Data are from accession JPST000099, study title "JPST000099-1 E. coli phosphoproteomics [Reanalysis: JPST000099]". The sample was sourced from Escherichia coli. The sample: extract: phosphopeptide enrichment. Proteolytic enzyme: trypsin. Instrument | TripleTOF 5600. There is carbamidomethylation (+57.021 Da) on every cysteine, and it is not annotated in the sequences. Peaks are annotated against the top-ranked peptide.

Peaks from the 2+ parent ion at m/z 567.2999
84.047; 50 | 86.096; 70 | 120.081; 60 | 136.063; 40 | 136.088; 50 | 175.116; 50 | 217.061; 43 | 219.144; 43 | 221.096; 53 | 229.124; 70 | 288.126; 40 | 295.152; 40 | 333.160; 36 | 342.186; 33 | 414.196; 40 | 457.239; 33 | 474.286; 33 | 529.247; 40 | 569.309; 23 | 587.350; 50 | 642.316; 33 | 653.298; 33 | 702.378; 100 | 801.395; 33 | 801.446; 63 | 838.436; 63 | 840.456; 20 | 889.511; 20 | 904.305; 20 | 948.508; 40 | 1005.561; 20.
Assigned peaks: y1 +R 175.116, y5 587.350, y6 +D 702.378, y7 +V 801.446, y8 +F 948.508, b3 +QGF 333.160, y4-NH3 457.239, b5-H2O 529.247, b6-H2O 642.316, imm L/I 86.096, imm F 120.081
Shortlist:
  QGFVDLLADR - 0.99
PTMs: none; Error: -2.1 ppm; Share of listed intensity explained: 43%; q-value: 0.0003; Protein: Pyrimidine-specific ribonucleoside hydrolase RihA (rihA, Q8XBL8); Residues: 297-306; Observed mass: 1132.585 Da; Order not fixed by the main ion series: Q1-G2, L6-D9